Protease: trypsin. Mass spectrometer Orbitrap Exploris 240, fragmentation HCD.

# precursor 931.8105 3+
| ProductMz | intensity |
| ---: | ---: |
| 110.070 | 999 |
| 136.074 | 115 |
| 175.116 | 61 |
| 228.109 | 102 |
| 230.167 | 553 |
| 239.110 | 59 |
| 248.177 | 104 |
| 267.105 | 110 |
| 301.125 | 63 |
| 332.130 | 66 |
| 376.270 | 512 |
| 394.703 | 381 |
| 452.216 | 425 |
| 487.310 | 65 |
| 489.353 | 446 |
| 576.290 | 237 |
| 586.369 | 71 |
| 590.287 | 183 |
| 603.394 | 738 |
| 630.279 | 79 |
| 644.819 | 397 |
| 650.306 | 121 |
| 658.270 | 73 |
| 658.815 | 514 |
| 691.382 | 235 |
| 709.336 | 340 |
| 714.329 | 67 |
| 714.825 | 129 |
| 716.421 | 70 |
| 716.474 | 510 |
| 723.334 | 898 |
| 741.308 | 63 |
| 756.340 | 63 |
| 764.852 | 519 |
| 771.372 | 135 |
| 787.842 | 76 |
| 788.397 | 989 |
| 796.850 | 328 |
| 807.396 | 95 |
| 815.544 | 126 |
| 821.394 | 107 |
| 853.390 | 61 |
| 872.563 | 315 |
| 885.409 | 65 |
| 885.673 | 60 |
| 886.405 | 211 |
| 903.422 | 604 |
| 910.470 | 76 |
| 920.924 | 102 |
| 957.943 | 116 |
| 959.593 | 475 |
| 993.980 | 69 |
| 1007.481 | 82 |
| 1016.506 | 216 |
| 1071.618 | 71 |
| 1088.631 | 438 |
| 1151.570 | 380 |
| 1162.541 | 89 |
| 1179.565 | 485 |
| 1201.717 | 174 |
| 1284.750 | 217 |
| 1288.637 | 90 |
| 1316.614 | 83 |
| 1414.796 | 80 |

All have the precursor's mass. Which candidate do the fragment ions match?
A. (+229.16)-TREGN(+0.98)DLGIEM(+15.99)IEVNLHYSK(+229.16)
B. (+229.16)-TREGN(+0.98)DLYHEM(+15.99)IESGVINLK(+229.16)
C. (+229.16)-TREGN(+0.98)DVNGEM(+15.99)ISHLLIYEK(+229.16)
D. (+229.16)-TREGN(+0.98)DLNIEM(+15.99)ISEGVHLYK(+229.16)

(+229.16)-TREGN(+0.98)DLYHEM(+15.99)IESGVINLK(+229.16) (B).

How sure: 0.98
Labelled peaks: H immonium (110.070) | b5 (788.397) | b10++ (723.334) | y3 (603.394) | b6 (903.422) | tag ion (230.167) | b9++ (658.815) | y1 (376.270) | y4 (716.474) | b8 (1179.565) | y7 (959.593) | y2 (489.353) | y8 (1088.631) | b6++ (452.216) | b5++ (394.703) | a8 (1151.570) | b11++ (796.850) | y6 (872.563) | y10-CH4SO (1284.750) | b7 (1016.506) | b6-NH3 (886.405) | b8++ (590.287) | y9 (1201.717) | b5-NH3 (771.372) | b10-NH3++ (714.825) | y5 (815.544) | b9-NH3++ (650.306) | Y immonium (136.074) | int HE (267.105) | b8-NH3 (1162.541) | b9 (1316.614) | precursor-CH4SO+++ (910.470) | b11-H2O++ (787.842) | y3-NH3 (586.369) | b10-H2O++ (714.329) | b2 (487.310) | b6-H2O (885.409) | int YH (301.125) | b12++ (853.390) | int HE-CO (239.110)